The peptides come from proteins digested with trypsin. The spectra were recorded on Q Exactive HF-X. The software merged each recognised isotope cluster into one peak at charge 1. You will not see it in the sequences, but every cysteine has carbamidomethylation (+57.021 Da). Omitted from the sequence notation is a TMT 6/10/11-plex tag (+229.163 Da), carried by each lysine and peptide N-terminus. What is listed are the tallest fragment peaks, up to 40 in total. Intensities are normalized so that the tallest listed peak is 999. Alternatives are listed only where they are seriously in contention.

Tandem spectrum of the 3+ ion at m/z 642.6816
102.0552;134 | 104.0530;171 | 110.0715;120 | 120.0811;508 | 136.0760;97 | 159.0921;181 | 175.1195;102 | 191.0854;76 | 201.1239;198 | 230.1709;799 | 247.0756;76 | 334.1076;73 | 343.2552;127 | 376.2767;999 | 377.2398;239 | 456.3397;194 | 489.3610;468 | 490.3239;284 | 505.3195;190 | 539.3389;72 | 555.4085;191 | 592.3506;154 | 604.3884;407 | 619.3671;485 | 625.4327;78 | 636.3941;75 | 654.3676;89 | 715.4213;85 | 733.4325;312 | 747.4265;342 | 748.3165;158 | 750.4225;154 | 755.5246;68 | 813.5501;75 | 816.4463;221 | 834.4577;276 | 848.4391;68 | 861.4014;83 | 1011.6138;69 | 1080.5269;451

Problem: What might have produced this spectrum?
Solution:
- FLEQSMDIEDLK (0.99)

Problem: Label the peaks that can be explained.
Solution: E immonium 102.06, M immonium 104.05, F immonium 120.08, tag ion 230.17, int(MD) 247.08, int(SMD) 334.11, y1 376.28, b1 377.24, y2 489.36, b2 490.32, y3 604.39, b3 619.37, y4-H2O 715.42, y4 733.43, b4 747.43, b5-H2O 816.45, b5 834.46, b7 1080.53

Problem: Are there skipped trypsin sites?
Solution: Count: 0.

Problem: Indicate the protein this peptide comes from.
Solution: Chromosome-associated kinesin KIF4A (KIF4A, O95239), residues 1034 to 1045 (other genes whose proteins hold it: 1).

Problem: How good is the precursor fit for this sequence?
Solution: Against the calculated m/z of 642.6813, the error is +0.4 ppm.

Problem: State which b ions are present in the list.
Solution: b1, b2, b3, b4, b5 and b7.